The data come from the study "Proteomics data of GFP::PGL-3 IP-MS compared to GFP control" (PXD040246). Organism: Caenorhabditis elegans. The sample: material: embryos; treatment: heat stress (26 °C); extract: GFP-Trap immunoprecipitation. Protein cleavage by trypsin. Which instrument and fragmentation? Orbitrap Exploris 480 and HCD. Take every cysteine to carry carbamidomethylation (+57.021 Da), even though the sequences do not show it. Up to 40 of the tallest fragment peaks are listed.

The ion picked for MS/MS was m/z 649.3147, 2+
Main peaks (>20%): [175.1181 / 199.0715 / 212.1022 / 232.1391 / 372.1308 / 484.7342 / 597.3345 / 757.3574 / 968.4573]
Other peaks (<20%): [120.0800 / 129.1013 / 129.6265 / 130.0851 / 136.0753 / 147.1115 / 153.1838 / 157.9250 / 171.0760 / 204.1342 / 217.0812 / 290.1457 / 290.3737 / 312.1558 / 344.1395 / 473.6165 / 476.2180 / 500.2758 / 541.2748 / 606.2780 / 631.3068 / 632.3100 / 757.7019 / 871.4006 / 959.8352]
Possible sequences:
1. ESLPNCPPLDR	0.99
PTMs: only the fixed ones
Chemical formula: C54H88N16O19S
Error: +1.2 ppm
Explained intensity: 70%
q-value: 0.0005
Labelled peaks: {"175.1181": "y1+", "199.0715": "b2-H2O+", "212.1022": "internal PN", "217.0812": "b2+", "290.1457": "y2+", "312.1558": "b3-H2O+", "372.1308": "internal PNC", "476.2180": "y8-NH3++", "484.7342": "y8++", "500.2758": "y4+", "541.2748": "y9++", "597.3345": "y5+", "757.3574": "y6+", "871.4006": "y7+", "968.4573": "y8+"}